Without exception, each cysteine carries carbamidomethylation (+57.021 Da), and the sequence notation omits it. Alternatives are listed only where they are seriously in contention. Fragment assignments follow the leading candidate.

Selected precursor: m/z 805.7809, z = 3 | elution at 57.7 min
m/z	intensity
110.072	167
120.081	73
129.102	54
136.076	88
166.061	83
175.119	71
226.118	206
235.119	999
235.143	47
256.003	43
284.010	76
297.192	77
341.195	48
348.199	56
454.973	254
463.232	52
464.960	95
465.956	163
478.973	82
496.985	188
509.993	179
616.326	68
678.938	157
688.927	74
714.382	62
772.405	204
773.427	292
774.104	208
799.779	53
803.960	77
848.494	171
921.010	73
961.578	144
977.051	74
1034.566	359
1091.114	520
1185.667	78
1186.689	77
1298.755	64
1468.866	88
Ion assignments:
175.12: y1
848.49: y7
961.58: y8
1185.67: y10
1298.76: y11
1468.87: y13
977.05: y17(2+)
1034.57: y18(2+)
1091.11: y19(2+)
773.43: y20(3+)
235.12: b2
348.20: b3
463.23: b4
799.78: parent-H2O(3+)
110.07: imm H
120.08: imm F
Candidate: PHIDISFHGILSHINTVFVLR
Confidence: high
Other candidates: none
Modifications: none; Elemental formula: C113H175N31O28; Theoretical neutral mass: 2414.3223 Da; Bond coverage: 10 of 20; From protein: Guanylate cyclase soluble subunit beta-1 (GUCY1B1, Q02153); Protein positions: 259-279; Taxon: Homo sapiens; Residues the ladder does not order: I5-H8, G9-I10, S12-H13, N15-L20

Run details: Sampled organism(s): Homo sapiens. Peptides were generated by digestion with trypsin. Tandem mass spectra were obtained by HCD.